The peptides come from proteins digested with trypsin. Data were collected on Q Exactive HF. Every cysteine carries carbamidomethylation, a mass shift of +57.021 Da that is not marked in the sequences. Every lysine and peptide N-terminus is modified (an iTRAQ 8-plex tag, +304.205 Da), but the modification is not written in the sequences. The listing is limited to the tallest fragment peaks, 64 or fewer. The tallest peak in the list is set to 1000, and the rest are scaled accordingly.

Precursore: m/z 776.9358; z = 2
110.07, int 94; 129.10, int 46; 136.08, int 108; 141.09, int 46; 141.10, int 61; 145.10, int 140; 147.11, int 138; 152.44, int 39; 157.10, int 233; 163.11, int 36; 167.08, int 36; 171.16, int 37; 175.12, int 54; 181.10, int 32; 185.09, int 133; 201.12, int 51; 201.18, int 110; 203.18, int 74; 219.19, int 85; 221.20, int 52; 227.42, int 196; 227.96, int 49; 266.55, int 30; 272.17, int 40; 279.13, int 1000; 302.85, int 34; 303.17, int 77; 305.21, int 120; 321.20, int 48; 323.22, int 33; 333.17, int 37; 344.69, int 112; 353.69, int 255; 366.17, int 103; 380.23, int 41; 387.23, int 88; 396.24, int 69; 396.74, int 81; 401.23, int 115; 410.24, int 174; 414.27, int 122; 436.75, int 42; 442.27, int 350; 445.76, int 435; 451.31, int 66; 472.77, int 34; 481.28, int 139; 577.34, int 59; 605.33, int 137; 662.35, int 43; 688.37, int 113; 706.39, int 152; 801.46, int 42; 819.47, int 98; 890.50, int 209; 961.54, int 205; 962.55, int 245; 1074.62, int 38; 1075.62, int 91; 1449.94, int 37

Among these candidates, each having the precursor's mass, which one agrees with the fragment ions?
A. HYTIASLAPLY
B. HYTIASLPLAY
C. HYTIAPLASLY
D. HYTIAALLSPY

(D)
b and y ions matched in the spectrum: 6 for A, 6 for B, 6 for C and 11 for D.

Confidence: almost certain, 99%
Fragment annotation: immonium H = 110.07 | immonium Y = 136.08 | int(SP-CO) = 157.10 | int(SP-H2O) = 167.08 | int(SP) = 185.09 | int(LS) = 201.12 | y2 = 279.13 | y3 = 366.17 | a1 = 414.27 | b5-H2O 2+ = 436.75 | b1 = 442.27 | b5 2+ = 445.76 | b6 2+ = 481.28 | a2 = 577.34 | b2 = 605.33 | b3-H2O = 688.37 | b3 = 706.39 | b4-H2O = 801.46 | b4 = 819.47 | b5 = 890.50 | b6 = 961.54 | b6 isotope = 962.55 | b7 = 1074.62